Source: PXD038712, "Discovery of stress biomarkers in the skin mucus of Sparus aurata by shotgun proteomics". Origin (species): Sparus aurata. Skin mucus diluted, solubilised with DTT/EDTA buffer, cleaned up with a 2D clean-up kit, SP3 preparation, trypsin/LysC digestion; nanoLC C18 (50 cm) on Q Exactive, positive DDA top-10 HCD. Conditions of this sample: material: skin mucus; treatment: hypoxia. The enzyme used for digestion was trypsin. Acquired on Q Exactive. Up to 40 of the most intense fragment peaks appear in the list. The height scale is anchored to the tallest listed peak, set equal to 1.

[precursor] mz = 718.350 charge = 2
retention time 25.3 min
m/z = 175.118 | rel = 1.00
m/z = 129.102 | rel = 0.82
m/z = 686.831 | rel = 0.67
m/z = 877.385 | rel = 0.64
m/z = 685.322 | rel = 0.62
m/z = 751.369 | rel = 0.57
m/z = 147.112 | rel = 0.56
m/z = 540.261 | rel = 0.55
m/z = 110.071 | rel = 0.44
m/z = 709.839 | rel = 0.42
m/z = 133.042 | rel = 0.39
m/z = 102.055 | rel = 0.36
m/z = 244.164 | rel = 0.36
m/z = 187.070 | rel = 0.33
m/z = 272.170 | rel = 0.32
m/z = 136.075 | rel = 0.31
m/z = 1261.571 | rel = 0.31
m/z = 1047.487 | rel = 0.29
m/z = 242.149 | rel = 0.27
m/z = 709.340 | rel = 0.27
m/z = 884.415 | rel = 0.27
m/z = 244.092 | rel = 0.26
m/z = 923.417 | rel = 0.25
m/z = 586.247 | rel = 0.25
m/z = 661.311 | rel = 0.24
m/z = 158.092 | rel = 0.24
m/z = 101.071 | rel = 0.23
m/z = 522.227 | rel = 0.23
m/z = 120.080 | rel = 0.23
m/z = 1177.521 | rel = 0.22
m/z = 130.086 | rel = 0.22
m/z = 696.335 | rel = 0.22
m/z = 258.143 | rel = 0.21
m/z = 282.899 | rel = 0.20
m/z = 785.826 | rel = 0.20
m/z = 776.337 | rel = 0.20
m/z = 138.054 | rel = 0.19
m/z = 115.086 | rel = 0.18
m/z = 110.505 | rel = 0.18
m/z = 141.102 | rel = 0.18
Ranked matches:
1. IQDRGDQAFTER [almost certain, 99%]
Modifications: none
Elemental formula: C59H94N20O22
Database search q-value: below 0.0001
Source protein: non-specific serine/threonine protein kinase (MAPKAPK2, A0A671UNR9)
Location: 137-148
Organism: Sparus aurata
Stretches of unproven order: I1-Q2, G5-D6, Q7-A8, F9-E11
Identified fragments: Q immonium at 101.071, E immonium at 102.055, F immonium at 120.080, y_1-NH3+ at 158.092, y_1+ at 175.118, b_2+ at 242.149, y_9++ at 540.261, b_6+ at 685.322, parent-H2O++ at 709.340, parent-NH3++ at 709.839, y_6+ at 751.369, b_8+ at 884.415, y_8+ at 923.417, y_10-NH3+ at 1177.521, b_11+ at 1261.571